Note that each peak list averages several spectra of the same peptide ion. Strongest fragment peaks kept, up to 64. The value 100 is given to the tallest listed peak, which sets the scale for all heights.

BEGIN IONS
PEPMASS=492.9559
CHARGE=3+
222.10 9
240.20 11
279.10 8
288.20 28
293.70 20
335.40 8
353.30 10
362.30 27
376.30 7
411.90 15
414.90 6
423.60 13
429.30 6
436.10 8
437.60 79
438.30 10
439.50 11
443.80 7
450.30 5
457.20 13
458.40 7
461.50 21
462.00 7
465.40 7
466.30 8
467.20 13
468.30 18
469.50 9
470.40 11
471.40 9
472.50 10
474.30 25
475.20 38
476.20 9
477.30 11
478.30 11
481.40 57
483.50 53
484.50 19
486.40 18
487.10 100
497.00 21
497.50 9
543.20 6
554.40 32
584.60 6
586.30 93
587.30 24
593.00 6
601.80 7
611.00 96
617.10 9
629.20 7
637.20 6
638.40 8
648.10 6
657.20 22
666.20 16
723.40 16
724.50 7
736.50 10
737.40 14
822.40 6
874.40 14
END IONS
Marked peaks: 376.30 is y3 +TQK, 586.30 is y5 +PI, 293.70 is y5^2, 723.40 is y6 +H, 362.30 is y6^2, 822.40 is y7 +V, 411.90 is y7^2, 461.50 is y8^2 +V, 497.00 is y9^2 +A, 554.40 is y10^2 +D, 611.00 is y11^2 +L, 240.20 is b2-17, 467.20 is b4-18, 468.30 is b4-17, 638.40 is b6-17, 593.00 is b11-18^2, 353.30 is b3-17 or y6-18^2, 666.20 is b12^2 or y12-18^2, 487.10 is parent-18^3, 587.30 is y5 M+1, 724.50 is y6 M+1
First choice: QKLDAVVHPITQK
P(correct): 0.99
Modified residues: none
Chemical formula: C66H113N19O19
Explained intensity: 47%
Protein: Endoplasmic reticulum chaperone BiP (bip1, P36604)
Protein positions: 627-639
Protein's organism: Schizosaccharomyces pombe
Residues the ladder does not order: Q1-K2, P9-I10, T11-K13

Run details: The sample originates from Schizosaccharomyces pombe. The experiment used CID for fragmentation. Expect fragment mass errors of up to 0.5 m/z.